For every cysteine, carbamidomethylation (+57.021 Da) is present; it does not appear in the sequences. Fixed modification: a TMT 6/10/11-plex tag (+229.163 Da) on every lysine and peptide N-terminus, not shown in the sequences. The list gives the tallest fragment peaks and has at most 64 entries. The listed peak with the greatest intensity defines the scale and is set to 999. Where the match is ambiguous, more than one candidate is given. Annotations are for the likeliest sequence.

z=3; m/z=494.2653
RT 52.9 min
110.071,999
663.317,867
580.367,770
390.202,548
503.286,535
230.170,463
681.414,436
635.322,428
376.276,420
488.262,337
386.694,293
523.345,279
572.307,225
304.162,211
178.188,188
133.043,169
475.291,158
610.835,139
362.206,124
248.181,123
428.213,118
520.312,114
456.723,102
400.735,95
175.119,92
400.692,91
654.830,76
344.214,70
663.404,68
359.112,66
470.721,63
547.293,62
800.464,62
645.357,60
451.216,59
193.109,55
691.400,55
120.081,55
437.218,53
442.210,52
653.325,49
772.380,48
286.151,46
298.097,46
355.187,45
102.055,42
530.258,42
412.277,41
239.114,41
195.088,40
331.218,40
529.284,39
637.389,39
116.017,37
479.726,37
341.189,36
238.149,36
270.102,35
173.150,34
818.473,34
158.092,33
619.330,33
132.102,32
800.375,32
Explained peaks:
mz,ion
110.071,immonium H
120.081,immonium F
133.043,immonium C(cam)
230.170,tag ion
239.114,int HT
270.102,int CH-28
298.097,int CH
362.206,a1
376.276,y1
390.202,b1
400.692,b4^2
400.735,y5-18^2
442.210,b5-18^2
451.216,b5^2
470.721,b6-18^2
475.291,a2
479.726,b6^2
488.262,precursor-18^3
503.286,b2
523.345,y2
580.367,y3
635.322,a3
663.317,b3
663.404,y4-18
681.414,y4
772.380,a4
800.375,b4
800.464,y5-18
818.473,y5
Rank 1: CLCHTGFK, very high, 99%
PTMs: only the fixed ones | Theoretical neutral mass: 1479.7732 Da | Precursor error: +0.6 ppm | Peptide ends: one end was not made by the enzyme | Order taken from the database: none

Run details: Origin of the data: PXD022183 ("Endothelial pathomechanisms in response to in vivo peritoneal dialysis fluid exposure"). Source species: Homo sapiens. Digested with trypsin. Instrument = Q Exactive; fragmentation = HCD.